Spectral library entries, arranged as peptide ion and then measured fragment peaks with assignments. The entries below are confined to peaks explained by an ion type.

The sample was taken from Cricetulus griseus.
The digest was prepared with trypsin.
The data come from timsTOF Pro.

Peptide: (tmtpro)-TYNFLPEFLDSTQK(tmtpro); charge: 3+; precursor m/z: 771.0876
<peaks>
120.081: 100 imm. F
136.076: 34 imm. Y
451.321: 20 y1+
562.352: 11 y2-NH3+
579.378: 21 y2+
680.424: 14 y3+
683.366: 61 b3+
767.458: 20 y4+
802.435: 20 a4+
830.432: 73 b4+
882.484: 22 y5+
915.528: 23 a5+
943.517: 52 b5+
1351.708: 10 y9-NH3+
</peaks>
Confidence in the match: 99%